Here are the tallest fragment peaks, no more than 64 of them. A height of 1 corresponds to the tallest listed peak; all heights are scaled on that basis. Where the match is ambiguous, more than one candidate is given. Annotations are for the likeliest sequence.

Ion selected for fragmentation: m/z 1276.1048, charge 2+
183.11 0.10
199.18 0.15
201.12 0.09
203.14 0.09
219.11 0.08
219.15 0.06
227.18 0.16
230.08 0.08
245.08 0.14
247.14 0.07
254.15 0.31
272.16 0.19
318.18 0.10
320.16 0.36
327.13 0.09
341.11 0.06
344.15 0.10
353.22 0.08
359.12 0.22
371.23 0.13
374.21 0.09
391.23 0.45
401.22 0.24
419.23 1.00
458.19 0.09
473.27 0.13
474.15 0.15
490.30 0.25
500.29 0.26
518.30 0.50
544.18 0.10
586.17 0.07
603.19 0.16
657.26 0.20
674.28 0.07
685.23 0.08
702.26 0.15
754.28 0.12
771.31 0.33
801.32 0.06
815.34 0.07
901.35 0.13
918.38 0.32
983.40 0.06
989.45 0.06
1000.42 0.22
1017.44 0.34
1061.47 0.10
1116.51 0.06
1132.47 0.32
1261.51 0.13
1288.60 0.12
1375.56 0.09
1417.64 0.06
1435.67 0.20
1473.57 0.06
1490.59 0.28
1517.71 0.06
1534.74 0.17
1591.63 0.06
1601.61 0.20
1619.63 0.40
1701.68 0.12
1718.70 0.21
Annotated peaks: 203.14: y2 +LA, 201.12: b2 +VT, 272.16: b3 +A, 419.23: b4 +F, 518.30: b5 +V, 1061.47: b10, 1288.60: b12 +LN, 1435.67: b13 +F, 1534.74: b14 +V, 183.11: b2-H2O, 254.15: b3-H2O, 401.22: b4-H2O, 500.29: b5-H2O, 1517.71: b14-NH3, 391.23: a4, 490.30: a5, 318.18: int. AFV, 320.16: int. TAF, 327.13: int. PND, 341.11: int. DEN-H2O, 344.15: int. VDE, 359.12: int. DEN, 458.19: int. VDEN, 474.15: int. DEND, 544.18: int. PNDGC(+57.02), 657.26: int. PNDGC(+57.02)L
Proposed peptide: VTAFVPNDGC(+57.02)LNFVDENDEVLLA, 90%
Chemical formula: C112H171N27O39S
Monoisotopic mass: 2550.1948 Da
Mass error: +0.1 ppm
Intensity explained: 51%
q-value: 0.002
Source protein: Small ribosomal subunit protein uS12A (RPS23A, P0CX29)
Protein positions: 83-105
Organism: Saccharomyces cerevisiae
Measured neutral mass: 2550.195 Da

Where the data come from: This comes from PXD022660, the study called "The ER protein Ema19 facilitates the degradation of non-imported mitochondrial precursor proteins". The study covers Chlamydomonas reinhardtii and Saccharomyces cerevisiae. Recorded for this sample: material: cell lysate; medium: full medium with 2% glucose; extract: GFP-Trap co-immunoprecipitation, on-bead tryptic digest. enzyme=trypsin. Spectrometer: Q Exactive HF. Peaks come from MaxQuant's processed lists, in which most multiply charged fragments are given as 1+.